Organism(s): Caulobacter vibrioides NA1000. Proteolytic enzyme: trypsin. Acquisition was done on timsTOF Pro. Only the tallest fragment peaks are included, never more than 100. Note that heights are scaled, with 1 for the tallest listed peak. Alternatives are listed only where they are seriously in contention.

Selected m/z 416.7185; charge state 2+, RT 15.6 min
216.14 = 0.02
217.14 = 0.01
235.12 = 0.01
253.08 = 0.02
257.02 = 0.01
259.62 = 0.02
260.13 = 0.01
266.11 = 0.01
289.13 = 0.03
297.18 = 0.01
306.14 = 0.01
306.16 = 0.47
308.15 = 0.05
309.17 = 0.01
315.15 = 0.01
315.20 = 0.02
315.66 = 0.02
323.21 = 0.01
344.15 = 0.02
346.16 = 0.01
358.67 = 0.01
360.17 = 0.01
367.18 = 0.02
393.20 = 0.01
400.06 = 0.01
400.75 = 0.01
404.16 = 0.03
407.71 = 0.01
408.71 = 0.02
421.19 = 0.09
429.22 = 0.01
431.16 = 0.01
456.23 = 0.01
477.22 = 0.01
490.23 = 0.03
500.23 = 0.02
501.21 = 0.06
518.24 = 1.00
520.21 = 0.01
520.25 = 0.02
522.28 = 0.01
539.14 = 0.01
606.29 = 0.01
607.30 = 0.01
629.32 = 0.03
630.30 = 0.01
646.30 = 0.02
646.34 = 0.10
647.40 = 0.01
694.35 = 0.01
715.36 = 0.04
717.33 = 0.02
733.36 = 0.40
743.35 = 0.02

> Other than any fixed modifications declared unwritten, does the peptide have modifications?
No.

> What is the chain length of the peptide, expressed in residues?
7 residues long.

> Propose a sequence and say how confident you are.
VSKPDMR
Confidence: very high, 99%

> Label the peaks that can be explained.
- y2, 306.16
- y3, 421.19
- y4, 518.24
- y4++, 259.62
- y5, 646.34
- y6, 733.36
- y6++, 367.18
- b3, 315.20
- y2-NH3, 289.13
- y3-NH3, 404.16
- y4-H2O, 500.23
- y4-NH3, 501.21
- y5-NH3++, 315.15
- y6-H2O, 715.36
- y6-NH3++, 358.67
- precursor-H2O++, 407.71